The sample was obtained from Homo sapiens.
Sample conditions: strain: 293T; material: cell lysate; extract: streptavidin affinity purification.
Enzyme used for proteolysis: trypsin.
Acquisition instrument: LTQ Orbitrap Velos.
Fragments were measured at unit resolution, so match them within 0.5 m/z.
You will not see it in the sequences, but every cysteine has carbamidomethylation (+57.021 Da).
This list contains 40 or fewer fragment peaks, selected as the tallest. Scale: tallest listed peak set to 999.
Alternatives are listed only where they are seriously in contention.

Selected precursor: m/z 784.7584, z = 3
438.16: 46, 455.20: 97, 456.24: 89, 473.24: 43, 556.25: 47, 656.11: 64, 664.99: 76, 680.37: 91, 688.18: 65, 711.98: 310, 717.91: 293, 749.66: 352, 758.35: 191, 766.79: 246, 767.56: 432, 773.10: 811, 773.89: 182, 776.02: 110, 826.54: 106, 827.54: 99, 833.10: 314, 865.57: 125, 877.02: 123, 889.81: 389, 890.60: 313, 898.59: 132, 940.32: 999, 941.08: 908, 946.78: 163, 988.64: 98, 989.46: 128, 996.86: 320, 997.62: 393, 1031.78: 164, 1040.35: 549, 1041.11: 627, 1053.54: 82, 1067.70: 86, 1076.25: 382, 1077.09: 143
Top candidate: SNASLTNNQNLIQSLK[Label:2H(4)]EDLNK[Label:2H(4)]
Conf.: probable
Could also be: -
Modified residues: a SILAC label on K16 and a SILAC label on K21
Molecular formula: C97H158[2H]8N30O37
Calculated monoisotopic mass: 2351.2532 Da
Precursor error: +0.1 ppm
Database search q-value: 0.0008
Protein match: Nucleoprotein TPR (TPR, P12270)
Residues whose order the peaks leave open: S1-N2, N10-K21
Fragment annotation:
438.16: 46 "?", 455.20: 97 "b5-H2O", 456.24: 89 "?", 473.24: 43 "b5", 556.25: 47 "b6-H2O", 656.11: 64 "?", 664.99: 76 "?", 680.37: 91 "?", 688.18: 65 "b7", 711.98: 310 "y12++", 717.91: 293 "y19+++", 749.66: 352 "?", 758.35: 191 "?", 766.79: 246 "?", 767.56: 432 "?", 773.10: 811 "?", 773.89: 182 "?", 776.02: 110 "y13++", 826.54: 106 "?", 827.54: 99 "?", 833.10: 314 "y14++", 865.57: 125 "?", 877.02: 123 "?", 889.81: 389 "y15++", 890.60: 313 "?", 898.59: 132 "?", 940.32: 999 "y16++", 941.08: 908 "?", 946.78: 163 "?", 988.64: 98 "?", 989.46: 128 "?", 996.86: 320 "y17++", 997.62: 393 "?", 1031.78: 164 "y18-H2O++", 1040.35: 549 "y18++", 1041.11: 627 "?", 1053.54: 82 "?", 1067.70: 86 "?", 1076.25: 382 "y19++", 1077.09: 143 "?"